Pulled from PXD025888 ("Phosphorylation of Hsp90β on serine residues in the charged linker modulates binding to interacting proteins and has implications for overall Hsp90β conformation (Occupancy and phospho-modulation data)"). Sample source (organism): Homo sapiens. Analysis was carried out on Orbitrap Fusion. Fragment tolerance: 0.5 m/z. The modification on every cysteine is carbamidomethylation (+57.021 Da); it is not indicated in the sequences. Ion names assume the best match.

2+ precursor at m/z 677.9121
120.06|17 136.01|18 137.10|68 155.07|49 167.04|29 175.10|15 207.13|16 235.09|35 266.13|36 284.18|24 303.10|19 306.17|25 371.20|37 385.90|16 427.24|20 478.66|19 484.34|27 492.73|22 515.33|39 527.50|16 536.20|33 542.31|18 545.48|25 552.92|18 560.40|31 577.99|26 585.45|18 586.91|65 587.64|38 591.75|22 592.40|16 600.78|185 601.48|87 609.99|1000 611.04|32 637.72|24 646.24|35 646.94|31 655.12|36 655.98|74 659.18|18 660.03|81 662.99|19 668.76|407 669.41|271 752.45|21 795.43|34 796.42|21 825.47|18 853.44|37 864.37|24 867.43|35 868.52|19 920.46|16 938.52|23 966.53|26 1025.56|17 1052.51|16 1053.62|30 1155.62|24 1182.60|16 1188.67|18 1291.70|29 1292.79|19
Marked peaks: y1 at 155.07, y2 at 284.18, y3 at 371.20, y4 at 484.34, y7 at 795.43, b4 at 560.40, b10^2+ at 600.78, y1-H2O at 137.10, y2-H2O at 266.13, b6-H2O at 752.45, b7-H2O at 853.44, b8-H2O at 966.53, b9-H2O at 1053.62, precursor-H2O^2+ at 668.76, y7 isotope at 796.42
Candidates, best first:
* R[+10.0083]LNR[+10.0083]PLTLSEK[+8.0142]	99%
Mods: a heavy SILAC label on R1, a heavy SILAC label on R4 and a heavy SILAC label on K11
Formula: C39[13C]18H103N9[15N]10O17
Monoisotopic mass: 1353.8087 Da
Protein: Aconitate hydratase, mitochondrial (ACO2, Q99798)
Location: 58-68
Precursor neutral mass: 1353.810 Da
Residues the ladder does not order: R1-R4, P5-T7